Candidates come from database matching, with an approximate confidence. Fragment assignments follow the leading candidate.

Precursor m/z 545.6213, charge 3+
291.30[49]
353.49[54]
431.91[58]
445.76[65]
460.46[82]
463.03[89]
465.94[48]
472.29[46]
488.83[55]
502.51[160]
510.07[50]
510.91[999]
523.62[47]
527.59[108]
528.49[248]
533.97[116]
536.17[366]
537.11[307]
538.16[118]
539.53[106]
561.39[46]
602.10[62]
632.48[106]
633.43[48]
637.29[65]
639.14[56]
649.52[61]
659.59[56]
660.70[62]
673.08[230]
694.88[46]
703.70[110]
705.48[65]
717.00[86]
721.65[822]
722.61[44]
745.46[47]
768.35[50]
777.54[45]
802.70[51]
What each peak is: y3 +GSK 291.30 | y6 +QAA 561.39 | y7 +A 632.48 | y8 +L 745.46 | y9 +G 802.70 | y10^2 +Q 465.94 | b6 705.48 | b9^2 +QGL 502.51 | b11^2 +AQ 602.10 | b13^2 +AA 673.08 | y7 iso1 633.43
Possible peptides: {"HVPEIEQGLAQAAGSK": "high, 99%"}
Monoisotopic mass: 1633.8424 Da
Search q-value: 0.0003
Precursor neutral mass: 1633.842 Da
Order taken from the database: H1-E6, G14-K16

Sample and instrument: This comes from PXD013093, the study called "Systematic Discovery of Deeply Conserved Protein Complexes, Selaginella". Source organism: Selaginella moellendorffii. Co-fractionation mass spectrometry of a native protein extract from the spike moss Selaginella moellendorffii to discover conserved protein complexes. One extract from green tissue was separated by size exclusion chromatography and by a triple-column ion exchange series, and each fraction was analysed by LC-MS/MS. Sample conditions: run type: fraction series; material: green tissue; extract: native protein extract, size exclusion chromatography; fraction: SEC fraction 30. The digesting enzyme was trypsin. Instrument = Orbitrap Fusion Lumos. Fragments were measured at unit resolution, so match them within 0.5 m/z.